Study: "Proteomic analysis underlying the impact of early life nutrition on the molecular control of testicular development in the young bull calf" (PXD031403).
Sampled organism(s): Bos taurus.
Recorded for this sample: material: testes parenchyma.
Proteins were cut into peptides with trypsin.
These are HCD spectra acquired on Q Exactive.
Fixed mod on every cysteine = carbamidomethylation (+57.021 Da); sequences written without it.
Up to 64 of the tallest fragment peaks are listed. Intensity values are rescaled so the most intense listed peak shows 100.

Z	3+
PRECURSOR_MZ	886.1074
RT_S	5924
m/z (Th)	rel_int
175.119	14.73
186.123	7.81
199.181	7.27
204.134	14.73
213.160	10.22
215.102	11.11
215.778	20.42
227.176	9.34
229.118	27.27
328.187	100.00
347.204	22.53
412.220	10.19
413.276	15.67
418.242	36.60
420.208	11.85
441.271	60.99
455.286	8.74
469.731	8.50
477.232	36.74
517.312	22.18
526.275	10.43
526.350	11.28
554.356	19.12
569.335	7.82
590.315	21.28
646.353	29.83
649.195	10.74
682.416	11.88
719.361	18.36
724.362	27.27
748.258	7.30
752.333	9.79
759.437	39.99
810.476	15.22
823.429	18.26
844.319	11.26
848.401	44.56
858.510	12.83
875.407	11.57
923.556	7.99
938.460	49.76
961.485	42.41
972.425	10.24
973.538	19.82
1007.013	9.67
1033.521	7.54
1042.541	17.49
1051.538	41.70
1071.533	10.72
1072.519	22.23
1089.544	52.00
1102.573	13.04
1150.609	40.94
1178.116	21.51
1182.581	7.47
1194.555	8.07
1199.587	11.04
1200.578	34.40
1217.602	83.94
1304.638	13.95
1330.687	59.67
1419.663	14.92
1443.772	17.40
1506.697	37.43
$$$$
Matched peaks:
ion	m/z
y1	175.119
internal-LV	213.160
internal-VD	215.102
internal-LD	229.118
internal-LVD	328.187
y3	347.204
b8++	412.220
y4	418.242
internal-LVDL	441.271
b9++	469.731
y5	517.312
b10++	526.275
y6	646.353
b7	724.362
y7	759.437
b8	823.429
y8	858.510
b9	938.460
y9	973.538
b10-H2O	1033.521
b10	1051.538
y10	1102.573
b11	1150.609
y11-H2O	1199.587
y11-NH3	1200.578
y11	1217.602
y12	1304.638
y13	1419.663
y14	1506.697
Best candidate: HTLDSGLVDLVSDSDEDVLEVATAR
Chance of being right: 99%
PTMs: none
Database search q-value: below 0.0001
Source protein: NFATC2-interacting protein (NFATC2IP, F6QF17)
Residues: 40-64
Order not fixed by the main ion series: H1-L7, T23-A24